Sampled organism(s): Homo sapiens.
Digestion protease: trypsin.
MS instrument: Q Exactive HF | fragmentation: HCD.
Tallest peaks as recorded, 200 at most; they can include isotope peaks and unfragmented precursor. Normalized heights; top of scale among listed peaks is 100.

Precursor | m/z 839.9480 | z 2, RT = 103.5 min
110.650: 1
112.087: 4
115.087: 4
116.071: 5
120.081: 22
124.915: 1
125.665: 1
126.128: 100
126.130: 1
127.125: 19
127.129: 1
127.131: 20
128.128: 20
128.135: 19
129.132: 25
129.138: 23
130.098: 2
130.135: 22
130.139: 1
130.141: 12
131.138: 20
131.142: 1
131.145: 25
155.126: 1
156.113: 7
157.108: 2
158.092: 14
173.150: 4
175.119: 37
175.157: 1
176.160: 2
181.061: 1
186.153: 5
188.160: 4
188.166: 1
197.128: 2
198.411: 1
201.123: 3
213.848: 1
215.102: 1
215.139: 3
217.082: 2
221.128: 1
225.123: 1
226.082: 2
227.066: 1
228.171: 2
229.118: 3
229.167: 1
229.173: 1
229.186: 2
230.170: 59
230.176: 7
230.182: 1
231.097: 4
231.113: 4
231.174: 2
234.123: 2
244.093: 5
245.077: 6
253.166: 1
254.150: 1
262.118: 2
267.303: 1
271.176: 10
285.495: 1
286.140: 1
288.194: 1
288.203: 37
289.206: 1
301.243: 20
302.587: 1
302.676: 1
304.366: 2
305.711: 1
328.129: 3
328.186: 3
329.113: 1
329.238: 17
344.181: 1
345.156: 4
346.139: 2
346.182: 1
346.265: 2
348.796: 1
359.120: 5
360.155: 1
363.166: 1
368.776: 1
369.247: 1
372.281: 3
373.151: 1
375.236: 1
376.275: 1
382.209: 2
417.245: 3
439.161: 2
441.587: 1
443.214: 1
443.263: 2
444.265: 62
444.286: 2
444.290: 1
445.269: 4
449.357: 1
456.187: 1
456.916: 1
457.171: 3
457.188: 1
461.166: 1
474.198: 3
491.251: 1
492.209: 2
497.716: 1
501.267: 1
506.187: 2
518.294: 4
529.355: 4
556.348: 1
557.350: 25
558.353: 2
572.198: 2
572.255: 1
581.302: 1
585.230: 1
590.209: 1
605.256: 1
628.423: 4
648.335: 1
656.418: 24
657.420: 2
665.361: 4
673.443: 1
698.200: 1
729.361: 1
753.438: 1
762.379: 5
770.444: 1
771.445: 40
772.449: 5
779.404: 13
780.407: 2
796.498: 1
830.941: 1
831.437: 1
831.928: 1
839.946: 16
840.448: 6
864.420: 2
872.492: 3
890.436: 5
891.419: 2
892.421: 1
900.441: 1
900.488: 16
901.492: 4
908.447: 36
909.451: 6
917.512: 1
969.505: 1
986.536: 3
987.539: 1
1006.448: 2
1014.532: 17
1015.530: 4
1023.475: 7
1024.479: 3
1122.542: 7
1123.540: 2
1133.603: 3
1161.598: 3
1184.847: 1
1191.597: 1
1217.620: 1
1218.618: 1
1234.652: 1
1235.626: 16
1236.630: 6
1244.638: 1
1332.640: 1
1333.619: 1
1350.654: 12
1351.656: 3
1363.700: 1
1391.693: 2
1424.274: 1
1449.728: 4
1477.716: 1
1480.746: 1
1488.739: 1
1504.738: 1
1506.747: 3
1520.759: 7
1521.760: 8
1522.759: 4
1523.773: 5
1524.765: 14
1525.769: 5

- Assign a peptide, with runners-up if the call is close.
  1. [+229.1629]-VDLVDENFTELR, 0.99

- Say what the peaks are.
  175.119: y1 +R, 288.203: y2 +L, 417.245: y3 +E, 518.294: y4 +T, 665.361: y5 +F, 779.404: y6 +N, 908.447: y7 +E, 1023.475: y8 +D, 1122.542: y9 +V, 1235.626: y10 +L, 1350.654: y11 +D, 329.238: b1 +[+229.1629]-V, 444.265: b2 +D, 557.350: b3 +L, 656.418: b4 +V, 771.445: b5 +D, 900.488: b6 +E, 1014.532: b7 +N, 1161.598: b8 +F, 1391.693: b10 +TE, 157.108: y1-H2O, 158.092: y1-NH3, 271.176: y2-NH3, 501.267: y4-NH3, 648.335: y5-NH3, 762.379: y6-NH3, 890.436: y7-H2O, 891.419: y7-NH3, 1006.448: y8-NH3, 1217.620: y10-H2O, 1332.640: y11-H2O, 1333.619: y11-NH3, 753.438: b5-H2O, 1244.638: b9-H2O, 301.243: a1, 529.355: a3, 628.423: a4, 872.492: a6, 986.536: a7, 1133.603: a8, 1363.700: a10, 830.941: prec-H2O++, 839.946: prec++, 201.123: int(DL-CO), 215.102: int(VD), 217.082: int(DE-CO), 226.082: int(EN-H2O), 227.066: int(DE-H2O), 229.118: int(DL), 231.097: int(TE), 234.123: int(NF-CO), 244.093: int(EN), 245.077: int(DE), 262.118: int(NF), 328.186: int(DLV), 344.181: int(TEL), 345.156: int(NFT-H2O), 359.120: int(DEN), 363.166: int(NFT), 443.214: int(DLVD), 491.251: int(FTEL), 492.209: int(ENFT), 506.187: int(DENF), 112.087: imm. R-NH3, 120.081: imm. F, 230.170: tag ion, 126.128: reporter ion, 126.130: reporter ion, 127.125: reporter ion, 127.129: reporter ion, 127.131: reporter ion, 128.128: reporter ion, 128.135: reporter ion, 129.132: reporter ion, 129.138: reporter ion, 130.135: reporter ion, 130.139: reporter ion, 130.141: reporter ion, 131.138: reporter ion, 131.142: reporter ion, 131.145: reporter ion, 289.206: y2 13C, 445.269: b2 13C, 558.353: b3 13C, 657.420: b4 13C, 772.449: b5 13C, 780.407: y6 13C, 831.437: prec-H2O++ 13C, 840.448: prec++ 13C, 892.421: y7-NH3 13C, 901.492: b6 13C, 909.451: y7 13C, 987.539: a7 13C, 1015.530: b7 13C, 1024.479: y8 13C, 1123.540: y9 13C, 1218.618: y10-H2O 13C, 1236.630: y10 13C, 1351.656: y11 13C